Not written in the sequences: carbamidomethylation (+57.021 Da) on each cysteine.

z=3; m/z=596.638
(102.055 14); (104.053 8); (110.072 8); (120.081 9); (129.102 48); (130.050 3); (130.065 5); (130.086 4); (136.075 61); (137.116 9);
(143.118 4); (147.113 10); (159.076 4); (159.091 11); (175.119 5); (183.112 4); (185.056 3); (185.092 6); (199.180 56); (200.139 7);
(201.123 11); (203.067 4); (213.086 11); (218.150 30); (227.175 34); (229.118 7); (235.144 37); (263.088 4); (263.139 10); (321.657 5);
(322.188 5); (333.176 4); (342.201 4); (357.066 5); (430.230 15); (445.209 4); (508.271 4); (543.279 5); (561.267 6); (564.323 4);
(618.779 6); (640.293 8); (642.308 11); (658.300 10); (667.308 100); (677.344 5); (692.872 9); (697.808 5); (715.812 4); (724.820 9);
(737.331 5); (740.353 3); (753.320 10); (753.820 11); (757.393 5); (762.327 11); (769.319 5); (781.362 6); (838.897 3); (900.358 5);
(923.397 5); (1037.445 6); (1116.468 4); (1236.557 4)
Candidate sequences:
1. ILLDPN[Deamidated]SEEVSEKDAK, confident
Modifications: deamidation on N6
Explained intensity: 55%
Precursor neutral mass: 1786.892 Da
Stretches of unproven order: S7-V10, S11-K13
Identified fragments: 147.113 y1; 218.150 y2; 333.176 y3; 677.344 y6; 561.267 y10 2+; 1236.557 y11; 618.779 y11 2+; 667.308 y12 2+; 724.820 y13 2+; 781.362 y14 2+; 227.175 b2; 129.102 y1-H2O; 130.086 y1-NH3; 200.139 y2-H2O; 201.123 y2-NH3; 658.300 y12-H2O 2+; 715.812 y13-H2O 2+; 199.180 a2; 185.056 int. N[Deamidated]S-H2O; 185.092 int. DP-CO; 203.067 int. N[Deamidated]S; 213.086 int. DP; 229.118 int. LD; 342.201 int. LLD; 102.055 E immonium

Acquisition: The origin of the sample is Homo sapiens. Sample conditions: material: prostate tissue (FFPE radical prostatectomy); extract: whole cell protein extract, SAX fractionated; method: Super-SILAC spike-in reference, Q Exactive. Proteins were cut into peptides with trypsin. MS2 fragmentation method: HCD.